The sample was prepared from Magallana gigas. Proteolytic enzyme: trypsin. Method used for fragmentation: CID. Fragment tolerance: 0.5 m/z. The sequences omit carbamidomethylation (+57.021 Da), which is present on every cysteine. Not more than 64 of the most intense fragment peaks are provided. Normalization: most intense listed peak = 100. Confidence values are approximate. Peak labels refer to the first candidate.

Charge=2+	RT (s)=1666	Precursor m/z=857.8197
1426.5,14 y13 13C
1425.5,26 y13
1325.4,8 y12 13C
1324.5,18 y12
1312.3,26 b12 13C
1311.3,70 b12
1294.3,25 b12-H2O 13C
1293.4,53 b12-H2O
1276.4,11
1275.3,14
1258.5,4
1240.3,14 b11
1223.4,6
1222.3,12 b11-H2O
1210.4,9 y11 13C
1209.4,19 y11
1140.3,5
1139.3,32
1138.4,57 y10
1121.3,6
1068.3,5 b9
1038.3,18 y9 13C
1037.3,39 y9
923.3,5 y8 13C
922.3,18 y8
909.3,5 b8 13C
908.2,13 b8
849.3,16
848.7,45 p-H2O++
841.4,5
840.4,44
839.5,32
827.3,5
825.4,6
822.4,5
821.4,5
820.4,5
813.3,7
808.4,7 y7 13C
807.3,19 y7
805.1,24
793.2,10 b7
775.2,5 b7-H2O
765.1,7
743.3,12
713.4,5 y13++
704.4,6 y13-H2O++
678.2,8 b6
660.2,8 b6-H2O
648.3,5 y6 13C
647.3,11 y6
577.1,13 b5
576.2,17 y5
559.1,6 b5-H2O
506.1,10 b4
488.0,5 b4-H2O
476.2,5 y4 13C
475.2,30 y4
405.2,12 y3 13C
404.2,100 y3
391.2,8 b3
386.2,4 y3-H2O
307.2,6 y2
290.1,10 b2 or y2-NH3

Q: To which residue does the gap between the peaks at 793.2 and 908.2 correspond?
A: The step is 115.0; aspartate (D) has residue mass 115.0 and matches it.

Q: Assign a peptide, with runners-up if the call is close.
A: CETDATDDCATAPCK
Est. probability: 0.99

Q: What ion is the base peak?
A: Ion y3 is the peak at m/z 404.2: the last 3 residues (PCK), charge 1+.

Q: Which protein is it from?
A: Fibropellin-1 (A0A8W8JHD7), residues 1821 to 1835 (not unique: other genes encoding it, 1).

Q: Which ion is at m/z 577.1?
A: The ion b5 accounts for m/z 577.1: the first 5 residues (CETDA), charge 1+.

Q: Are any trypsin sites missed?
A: No, none.